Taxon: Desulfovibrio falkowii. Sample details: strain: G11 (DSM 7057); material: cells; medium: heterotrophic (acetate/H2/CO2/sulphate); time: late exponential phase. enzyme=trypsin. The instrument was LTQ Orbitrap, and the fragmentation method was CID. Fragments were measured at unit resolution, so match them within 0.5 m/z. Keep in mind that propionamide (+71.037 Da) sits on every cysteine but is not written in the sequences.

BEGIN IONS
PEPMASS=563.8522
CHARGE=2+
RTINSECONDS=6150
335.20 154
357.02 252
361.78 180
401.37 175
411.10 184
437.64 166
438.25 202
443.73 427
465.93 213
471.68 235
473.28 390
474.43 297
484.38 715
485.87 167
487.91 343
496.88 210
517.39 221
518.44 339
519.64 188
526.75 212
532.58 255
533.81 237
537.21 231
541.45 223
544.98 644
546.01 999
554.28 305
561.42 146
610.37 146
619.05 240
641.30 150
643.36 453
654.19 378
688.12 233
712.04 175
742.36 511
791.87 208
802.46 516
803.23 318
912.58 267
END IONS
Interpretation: TLGIVGLGAIGR
P(correct): 0.90
Molecular formula: C50H91N15O14
Monoisotopic mass: 1125.6870 Da
Mass error: +2.5 ppm
Matched intensity: 22%
Bonds covered: 5 of 11
Protein match: Phosphoglycerate dehydrogenase (Defa_25000, A0ABQ0EBJ3)
Taxon: Desulfovibrio falkowii
Neutral mass: 1125.690 Da
Residues whose order the peaks leave open: T1-L2, G3-I4, G8-R12
Matched peaks:
* 484.38 = b5
* 742.36 = y8
* 643.36 = y7
* 473.28 = y5
* 912.58 = y10
* 541.45 = b6